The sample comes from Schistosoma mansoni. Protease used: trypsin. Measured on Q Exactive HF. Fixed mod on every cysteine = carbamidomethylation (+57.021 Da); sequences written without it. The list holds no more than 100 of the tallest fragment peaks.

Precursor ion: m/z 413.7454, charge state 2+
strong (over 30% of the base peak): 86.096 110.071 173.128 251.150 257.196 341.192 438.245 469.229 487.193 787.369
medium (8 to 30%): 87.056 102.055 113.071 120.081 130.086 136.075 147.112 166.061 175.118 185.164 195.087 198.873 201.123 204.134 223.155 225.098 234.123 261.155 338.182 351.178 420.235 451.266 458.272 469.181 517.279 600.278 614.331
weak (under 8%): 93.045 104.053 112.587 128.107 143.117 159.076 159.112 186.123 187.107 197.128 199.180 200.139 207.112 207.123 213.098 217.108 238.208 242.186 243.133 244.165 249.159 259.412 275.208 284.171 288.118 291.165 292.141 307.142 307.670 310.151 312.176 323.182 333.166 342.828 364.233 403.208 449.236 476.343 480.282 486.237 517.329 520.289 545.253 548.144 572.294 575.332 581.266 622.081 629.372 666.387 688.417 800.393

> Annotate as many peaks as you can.
mz,ion
147.112,y1 +K
307.142,y2 +C
517.279,y4 +PL
614.331,y5 +P
307.670,y5++
130.086,y1-NH3
185.164,a2
86.096,imm(L/I)

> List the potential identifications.
VIPPLCK (very likely)
Probable second peptide in the scan: SLIHSFDPHGK/3 at m/z 413.21, with b2 201.123, y2 204.134, y3 341.192, y4 438.245, b4 451.266, y7 787.369, b7 800.393